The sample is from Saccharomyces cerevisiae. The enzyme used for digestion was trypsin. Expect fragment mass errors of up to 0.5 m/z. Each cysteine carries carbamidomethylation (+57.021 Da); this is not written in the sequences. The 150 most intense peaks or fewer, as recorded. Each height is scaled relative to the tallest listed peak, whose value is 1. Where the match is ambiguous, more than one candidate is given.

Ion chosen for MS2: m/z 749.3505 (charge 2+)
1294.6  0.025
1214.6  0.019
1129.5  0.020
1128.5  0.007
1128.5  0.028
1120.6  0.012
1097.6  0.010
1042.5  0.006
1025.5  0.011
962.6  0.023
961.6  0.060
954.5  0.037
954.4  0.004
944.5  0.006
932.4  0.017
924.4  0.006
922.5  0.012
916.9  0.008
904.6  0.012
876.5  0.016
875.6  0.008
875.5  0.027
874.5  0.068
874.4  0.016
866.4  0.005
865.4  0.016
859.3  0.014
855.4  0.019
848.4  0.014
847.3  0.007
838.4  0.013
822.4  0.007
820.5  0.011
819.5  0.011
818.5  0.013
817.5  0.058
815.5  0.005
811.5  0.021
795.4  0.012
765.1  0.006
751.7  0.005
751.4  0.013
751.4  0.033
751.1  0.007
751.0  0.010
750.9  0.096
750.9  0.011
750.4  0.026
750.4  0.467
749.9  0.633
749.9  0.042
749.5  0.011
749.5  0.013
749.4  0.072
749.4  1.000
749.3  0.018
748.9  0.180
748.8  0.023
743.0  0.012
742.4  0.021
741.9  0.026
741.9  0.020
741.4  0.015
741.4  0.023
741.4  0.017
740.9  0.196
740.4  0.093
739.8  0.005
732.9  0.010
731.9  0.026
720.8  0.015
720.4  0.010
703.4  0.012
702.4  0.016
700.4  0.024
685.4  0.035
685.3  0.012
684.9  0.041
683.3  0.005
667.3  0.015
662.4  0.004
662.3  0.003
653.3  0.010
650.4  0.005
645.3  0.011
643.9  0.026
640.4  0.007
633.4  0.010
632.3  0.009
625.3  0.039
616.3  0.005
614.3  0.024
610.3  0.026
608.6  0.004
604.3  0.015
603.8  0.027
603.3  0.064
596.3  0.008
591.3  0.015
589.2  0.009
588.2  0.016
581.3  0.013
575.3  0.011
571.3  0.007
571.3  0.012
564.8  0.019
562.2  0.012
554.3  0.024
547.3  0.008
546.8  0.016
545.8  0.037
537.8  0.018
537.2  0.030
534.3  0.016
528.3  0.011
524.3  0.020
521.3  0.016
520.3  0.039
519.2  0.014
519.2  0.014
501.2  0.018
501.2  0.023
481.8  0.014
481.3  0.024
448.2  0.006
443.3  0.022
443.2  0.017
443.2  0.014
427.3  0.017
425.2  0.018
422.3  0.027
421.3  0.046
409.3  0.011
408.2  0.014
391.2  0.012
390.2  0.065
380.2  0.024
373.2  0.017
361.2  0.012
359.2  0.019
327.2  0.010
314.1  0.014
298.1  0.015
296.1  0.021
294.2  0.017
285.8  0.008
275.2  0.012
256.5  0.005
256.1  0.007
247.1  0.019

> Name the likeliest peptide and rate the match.
* EYDESGPSIVHHK (almost certain)

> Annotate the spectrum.
* 740.4 = parent-H2O++
* 874.5 = y8+
* 390.2 = b3-H2O+
* 603.3 = y11++
* 961.6 = y9+
* 817.5 = y7+
* 421.3 = y3+
* 684.9 = y12++
* 520.3 = y4+
* 545.8 = y10++
* 537.2 = b4+
* 875.5 = y8+ isotope
* 481.3 = y9++
* 380.2 = a3+
* 962.6 = y9+ isotope
* 1214.6 = b11+
* 865.4 = b8+
* 521.3 = y4+ isotope
* 702.4 = y6-H2O+
* 519.2 = b4-H2O+
* 408.2 = b3+
* 818.5 = y7+ isotope
* 391.2 = b3-H2O+ isotope
* 275.2 = b2-H2O+
* 633.4 = y5+
* 720.4 = y6+
* 653.3 = a6+
* 596.3 = a5+
* 847.3 = b8-H2O+
* 944.5 = y9-NH3+
* 866.4 = b8+ isotope

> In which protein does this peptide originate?
Actin (ACT1, P60010), residues 361 to 373.

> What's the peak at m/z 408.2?
The ion observed at m/z 408.2 is b3+. It represents the first 3 residues (EYD), charge 1+.

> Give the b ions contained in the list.
b3, b4, b8 and b11.

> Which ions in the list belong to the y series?
y3, y4, y5, y6, y7, y8, y9, y10, y11 and y12.